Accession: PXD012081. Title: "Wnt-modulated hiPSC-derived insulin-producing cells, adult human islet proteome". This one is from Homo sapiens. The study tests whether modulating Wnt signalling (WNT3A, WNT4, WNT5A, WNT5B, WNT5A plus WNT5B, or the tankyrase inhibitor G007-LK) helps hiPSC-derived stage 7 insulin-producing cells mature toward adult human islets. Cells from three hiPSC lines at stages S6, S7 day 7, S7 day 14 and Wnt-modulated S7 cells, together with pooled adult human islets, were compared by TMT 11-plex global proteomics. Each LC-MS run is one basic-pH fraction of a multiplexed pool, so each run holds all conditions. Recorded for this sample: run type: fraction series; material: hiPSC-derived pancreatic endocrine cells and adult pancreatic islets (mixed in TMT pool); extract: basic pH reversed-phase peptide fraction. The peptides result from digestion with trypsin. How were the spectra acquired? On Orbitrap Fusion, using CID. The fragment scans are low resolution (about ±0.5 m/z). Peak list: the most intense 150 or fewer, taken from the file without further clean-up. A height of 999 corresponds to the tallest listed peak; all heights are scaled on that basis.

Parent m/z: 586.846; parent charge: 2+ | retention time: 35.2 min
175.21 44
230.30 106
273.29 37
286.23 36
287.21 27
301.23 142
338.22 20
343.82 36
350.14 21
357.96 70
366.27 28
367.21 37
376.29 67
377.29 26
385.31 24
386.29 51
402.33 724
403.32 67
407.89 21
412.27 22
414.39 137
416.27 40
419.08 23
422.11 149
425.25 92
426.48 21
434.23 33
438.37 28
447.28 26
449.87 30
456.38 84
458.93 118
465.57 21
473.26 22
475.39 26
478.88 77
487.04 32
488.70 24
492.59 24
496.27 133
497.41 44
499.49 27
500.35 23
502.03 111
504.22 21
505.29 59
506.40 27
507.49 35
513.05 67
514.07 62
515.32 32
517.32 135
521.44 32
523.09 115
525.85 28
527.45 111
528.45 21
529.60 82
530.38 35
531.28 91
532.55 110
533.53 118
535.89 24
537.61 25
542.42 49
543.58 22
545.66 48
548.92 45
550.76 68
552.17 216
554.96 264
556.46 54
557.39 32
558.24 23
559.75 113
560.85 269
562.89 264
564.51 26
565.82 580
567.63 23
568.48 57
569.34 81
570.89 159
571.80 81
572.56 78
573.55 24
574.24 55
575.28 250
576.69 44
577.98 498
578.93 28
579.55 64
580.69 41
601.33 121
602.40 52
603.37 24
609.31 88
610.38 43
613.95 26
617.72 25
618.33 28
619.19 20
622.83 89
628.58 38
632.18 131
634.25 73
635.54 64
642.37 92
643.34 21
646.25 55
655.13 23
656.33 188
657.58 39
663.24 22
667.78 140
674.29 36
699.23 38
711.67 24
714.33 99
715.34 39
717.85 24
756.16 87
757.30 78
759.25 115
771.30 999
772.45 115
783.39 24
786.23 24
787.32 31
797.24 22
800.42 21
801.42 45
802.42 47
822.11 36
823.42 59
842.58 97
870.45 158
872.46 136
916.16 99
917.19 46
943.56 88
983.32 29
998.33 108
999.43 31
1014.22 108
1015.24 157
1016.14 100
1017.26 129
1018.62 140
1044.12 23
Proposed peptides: {"(tmt)-AIIEDVQR": "confident, 99%"}
Calculated monoisotopic mass: 1171.6764 Da
Share of listed intensity explained: 30%
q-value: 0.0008
Source protein: Arf-GAP with SH3 domain, ANK repeat and PH domain-containing protein 1 (ASAP1, Q9ULH1)
Neutral mass: 1171.677 Da
Peaks accounted for: 175.21 -> y1 +R, 402.33 -> y3 +VQ, 517.32 -> y4 +D, 646.25 -> y5 +E, 759.25 -> y6 +I, 872.46 -> y7 +I, 301.23 -> b1 +(tmt)-A, 414.39 -> b2 +I, 527.45 -> b3 +I, 656.33 -> b4 +E, 771.30 -> b5 +D, 870.45 -> b6 +V, 273.29 -> a1, 386.29 -> a2, 577.98 -> p-H2O^2, 403.32 -> y3 isotope, 528.45 -> b3 isotope, 772.45 -> b5 isotope